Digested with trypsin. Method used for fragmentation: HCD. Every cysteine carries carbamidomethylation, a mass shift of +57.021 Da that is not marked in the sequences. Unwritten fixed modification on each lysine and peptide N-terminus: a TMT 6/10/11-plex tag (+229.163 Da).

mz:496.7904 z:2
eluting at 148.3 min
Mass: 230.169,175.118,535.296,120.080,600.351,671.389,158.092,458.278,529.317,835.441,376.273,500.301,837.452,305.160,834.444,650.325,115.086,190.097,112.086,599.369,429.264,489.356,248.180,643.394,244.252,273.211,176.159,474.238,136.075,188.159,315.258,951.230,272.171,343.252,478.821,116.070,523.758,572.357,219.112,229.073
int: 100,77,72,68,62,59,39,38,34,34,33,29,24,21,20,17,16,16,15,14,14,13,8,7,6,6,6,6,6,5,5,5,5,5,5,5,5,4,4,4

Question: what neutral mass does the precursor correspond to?
991.566 Da. Working: subtract the proton mass 1.00728 from the m/z, then multiply by 2.

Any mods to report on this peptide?
No, nothing to report.

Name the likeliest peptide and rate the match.
LDAAAFR
Chance of being right: 99%
Other contenders: -

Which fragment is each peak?
immonium R-NH3: 112.09
immonium F: 120.08
y1-NH3+: 158.09
y1+: 175.12
AF internal: 219.11
tag ion: 230.17
y2-NH3+: 305.16
a1+: 315.26
b1+: 343.25
b2+: 458.28
b3+: 529.32
y5+: 535.30
a4+: 572.36
b4+: 600.35
a5+: 643.39
y6+: 650.33
b5+: 671.39

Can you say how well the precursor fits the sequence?
The m/z calculates to 496.7900, so the error is +0.9 ppm.

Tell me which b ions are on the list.
b1, b2, b3, b4 and b5.

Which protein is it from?
Protein kinase domain-containing protein (CHLRE_01g041752v5, A0A2K3E7F1), residues 480 to 486 (other genes whose proteins hold it: 2).